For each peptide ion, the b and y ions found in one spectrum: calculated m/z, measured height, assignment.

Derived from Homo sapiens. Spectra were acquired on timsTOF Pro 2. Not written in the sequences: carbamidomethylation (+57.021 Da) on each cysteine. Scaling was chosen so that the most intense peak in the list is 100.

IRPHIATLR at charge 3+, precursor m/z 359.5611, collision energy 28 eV
```
(270.192,58) = b2
(288.203,37) = y2
(344.716,92) = b6(2+)
(367.245,5) = b3
(389.251,77) = y3
(460.288,100) = y4
(482.296,61) = y8(2+)
(504.304,73) = b4
(573.372,82) = y5
(807.484,20) = y7
```

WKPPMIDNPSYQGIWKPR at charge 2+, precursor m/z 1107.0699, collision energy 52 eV
```
(315.182,42) = b2
(586.346,50) = y4
(753.412,100) = b6
(868.439,30) = b7
(1047.573,21) = y8
(1134.605,43) = y9
(1231.658,67) = y10
(1345.701,33) = y11
```

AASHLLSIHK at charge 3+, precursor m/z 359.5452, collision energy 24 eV
```
(284.172,38) = y2
(367.172,22) = b4
(397.256,41) = y3
(424.261,41) = y7(2+)
(467.777,40) = y8(2+)
(480.257,25) = b5
(484.288,49) = y4
(503.296,46) = y9(2+)
(593.341,9) = b6
(597.372,100) = y5
(680.373,28) = b7
(710.456,88) = y6
(847.515,31) = y7
```

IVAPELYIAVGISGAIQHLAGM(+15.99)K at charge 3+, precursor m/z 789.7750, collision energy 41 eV
```
(213.160,45) = b2
(284.197,37) = b3
(351.170,47) = y3
(422.207,56) = y4
(510.292,100) = b5
(521.279,46) = y10(2+)
(535.291,33) = y5
(564.795,46) = y11(2+)
(621.337,51) = y12(2+)
(623.376,40) = b6
(649.848,64) = y13(2+)
(672.350,45) = y6
(699.382,60) = y14(2+)
(734.901,63) = y15(2+)
(786.440,41) = b7
(791.443,69) = y16(2+)
(800.408,66) = y7
(872.974,69) = y17(2+)
(899.524,40) = b8
(913.492,68) = y8
(929.516,62) = y18(2+)
(970.561,31) = b9
(984.530,66) = y9
(994.038,43) = y19(2+)
(1041.551,38) = y10
(1042.564,48) = y20(2+)
(1069.629,32) = b10
(1078.083,54) = y21(2+)
(1126.651,60) = b11
(1127.617,41) = y22(2+)
(1128.583,58) = y11
(1241.667,23) = y12
(1298.688,33) = y13
(1397.757,20) = y14
(1468.794,33) = y15
(1581.878,29) = y16
```

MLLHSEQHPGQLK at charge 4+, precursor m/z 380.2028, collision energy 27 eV
```
(260.197,18) = y2
(271.668,100) = y5(2+)
(388.255,15) = y3
(445.277,54) = y4
(542.330,100) = y5
(580.794,63) = y10(2+)
(679.389,39) = y6
(936.490,6) = y8
(1023.522,7) = y9
```

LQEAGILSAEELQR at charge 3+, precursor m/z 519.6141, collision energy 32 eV
```
(303.178,58) = y2
(416.262,21) = y3
(442.230,35) = b4
(499.251,48) = b5
(545.304,33) = y4
(612.335,41) = b6
(674.347,100) = y5
(725.419,17) = b7
(745.384,19) = y6
(812.451,6) = b8
(832.416,53) = y7
(945.500,51) = y8
```

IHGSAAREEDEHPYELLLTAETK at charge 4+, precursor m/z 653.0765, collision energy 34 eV
```
(549.288,14) = y5
(662.372,38) = y6
(666.800,100) = b12(2+)
(693.379,42) = b7
(707.882,76) = y12(2+)
(974.463,91) = b17(2+)
(1017.583,43) = y9
(1195.534,50) = b11
```

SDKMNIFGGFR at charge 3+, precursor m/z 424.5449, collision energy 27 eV
```
(288.626,63) = b5(2+)
(331.161,19) = b3
(379.209,59) = y3
(436.230,50) = y4
(447.213,21) = b8(2+)
(462.202,100) = b4
(471.237,49) = y8(2+)
(576.245,52) = b5
(583.299,45) = y5
(689.329,60) = b6
(696.383,20) = y6
(941.466,41) = y8
```

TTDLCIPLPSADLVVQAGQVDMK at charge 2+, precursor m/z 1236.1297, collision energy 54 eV
```
(431.214,62) = b4
(591.244,100) = b5
(677.329,10) = y6
(704.328,79) = b6
(748.366,39) = y7
(801.381,47) = b7
(876.424,96) = y8
(914.465,54) = b8
(975.493,83) = y9
(1187.645,12) = y11
(1557.794,58) = y15
(1670.878,67) = y16
```

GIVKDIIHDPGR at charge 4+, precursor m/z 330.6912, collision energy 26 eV
```
(329.193,100) = y3
(444.220,33) = y4
(513.303,29) = b5
(581.279,78) = y5
(694.363,41) = y6
(807.447,23) = y7
(922.474,16) = y8
(1050.569,4) = y9
```

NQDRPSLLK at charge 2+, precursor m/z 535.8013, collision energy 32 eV
```
(260.197,100) = y2
(698.322,77) = b6
(811.406,43) = b7
(828.494,73) = y7
(924.490,77) = b8
```

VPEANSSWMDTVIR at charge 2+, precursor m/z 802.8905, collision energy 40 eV
```
(288.203,35) = y2
(326.171,74) = b3
(387.271,27) = y3
(397.208,77) = b4
(488.319,49) = y4
(511.251,55) = b5
(598.283,59) = b6
(603.346,71) = y5
(685.315,32) = b7
(734.387,100) = y6
(871.394,30) = b8
(920.466,53) = y7
(1007.498,53) = y8
(1094.530,25) = y9
(1117.462,30) = b10
(1208.573,27) = y10
(1279.610,36) = y11
(1317.578,14) = b12
(1408.653,17) = y12
(1505.705,45) = y13
```

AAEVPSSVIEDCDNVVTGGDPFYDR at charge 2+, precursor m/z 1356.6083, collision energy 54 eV
```
(272.124,64) = b3
(371.193,55) = b4
(453.209,79) = y3
(697.330,85) = y5
(741.378,38) = b8
(854.462,75) = b9
(926.400,46) = y8
(983.504,21) = b10
(1027.448,35) = y9
(1098.531,60) = b11
(1126.516,100) = y10
(1339.628,40) = y12
(1454.655,70) = y13
```

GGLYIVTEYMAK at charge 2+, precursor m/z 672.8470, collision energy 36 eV
```
(349.190,53) = y3
(391.198,35) = b4
(512.254,57) = y4
(641.296,33) = y5
(742.344,7) = y6
(841.412,84) = y7
(954.496,100) = y8
(1117.560,28) = y9
```